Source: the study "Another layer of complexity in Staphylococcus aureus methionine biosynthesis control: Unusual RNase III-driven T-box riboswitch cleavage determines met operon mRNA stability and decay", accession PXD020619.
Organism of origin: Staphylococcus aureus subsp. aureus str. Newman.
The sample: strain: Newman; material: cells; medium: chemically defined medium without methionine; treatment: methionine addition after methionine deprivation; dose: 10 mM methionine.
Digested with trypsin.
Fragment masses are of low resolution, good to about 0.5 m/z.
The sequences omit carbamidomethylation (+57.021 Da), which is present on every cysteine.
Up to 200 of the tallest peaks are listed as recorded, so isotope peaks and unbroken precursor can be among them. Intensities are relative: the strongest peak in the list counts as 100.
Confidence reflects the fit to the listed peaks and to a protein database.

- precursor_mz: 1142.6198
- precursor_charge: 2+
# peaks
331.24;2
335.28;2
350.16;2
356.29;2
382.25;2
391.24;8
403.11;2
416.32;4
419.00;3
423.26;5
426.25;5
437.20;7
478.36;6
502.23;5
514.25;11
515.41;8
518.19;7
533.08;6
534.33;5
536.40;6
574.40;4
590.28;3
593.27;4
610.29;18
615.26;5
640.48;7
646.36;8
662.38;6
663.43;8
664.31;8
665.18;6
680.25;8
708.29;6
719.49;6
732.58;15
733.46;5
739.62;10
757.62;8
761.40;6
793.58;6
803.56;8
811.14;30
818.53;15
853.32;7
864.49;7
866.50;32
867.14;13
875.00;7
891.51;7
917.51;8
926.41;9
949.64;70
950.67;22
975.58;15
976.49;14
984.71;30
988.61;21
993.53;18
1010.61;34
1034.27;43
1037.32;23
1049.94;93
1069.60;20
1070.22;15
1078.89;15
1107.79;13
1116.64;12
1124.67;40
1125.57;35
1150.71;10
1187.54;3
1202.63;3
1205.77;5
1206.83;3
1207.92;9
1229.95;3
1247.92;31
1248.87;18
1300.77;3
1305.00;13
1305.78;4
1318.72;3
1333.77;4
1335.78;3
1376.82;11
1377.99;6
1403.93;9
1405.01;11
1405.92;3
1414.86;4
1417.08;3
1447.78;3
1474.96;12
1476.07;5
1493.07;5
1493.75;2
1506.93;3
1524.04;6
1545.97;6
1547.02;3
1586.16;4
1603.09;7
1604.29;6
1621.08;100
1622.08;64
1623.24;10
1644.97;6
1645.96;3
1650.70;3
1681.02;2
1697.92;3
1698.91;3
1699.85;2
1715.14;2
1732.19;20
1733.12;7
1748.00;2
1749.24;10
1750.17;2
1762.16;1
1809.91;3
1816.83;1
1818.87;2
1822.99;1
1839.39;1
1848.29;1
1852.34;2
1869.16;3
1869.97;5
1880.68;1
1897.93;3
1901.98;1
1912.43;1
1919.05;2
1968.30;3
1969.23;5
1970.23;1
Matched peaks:
416.32 y4
640.48 y6 +SH
739.62 y7 +V
949.64 y9 +PI
1247.92 y12 +IGK
1376.82 y13 +E
1524.04 y14 +F
1621.08 y15 +P
811.14 y15^2
1749.24 y16 +Q
1049.94 y19^2 +SYV
437.20 b4
664.31 b6 +VQ
761.40 b7 +P
1037.32 b9 +FE
1150.71 b10 +I
1335.78 b12 +GK
1545.97 b14 +PI
1644.97 b15 +V
1869.16 b17 +SH
1968.30 b18 +V
984.71 b18^2
1034.27 b19^2 +V
1069.60 b20^2 +A
1229.95 y12-18
1506.93 y14-17
1603.09 y15-18
518.19 b5-18
646.36 b6-18
891.51 b8-17
1318.72 b12-17
1414.86 b13-18
866.50 b16^2 or y16-18^2
1732.19 b16 or y16-17
950.67 y9 isotope
1248.87 y12 isotope
1377.99 y13 isotope
1547.02 b14 isotope
1622.08 y15 isotope
1645.96 b15 isotope
1750.17 y16 isotope
First choice: ADSYVQPFEIGKPIVSHVVAK
Confidence in the match: very strong
Mods: none
Chemical formula: C106H166N26O30
Theoretical neutral mass: 2283.2263 Da
Explained intensity: 53%
Bond coverage: 15 of 20
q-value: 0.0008
Protein: Uncharacterized protein (NWMN_2091, A0A0H3KI57)
Protein positions: 56-76
Taxon: Staphylococcus aureus
Precursor neutral mass: 2283.225 Da
Residues the ladder does not order: A1-D2, S3-Y4, G11-K12, P13-I14, S16-H17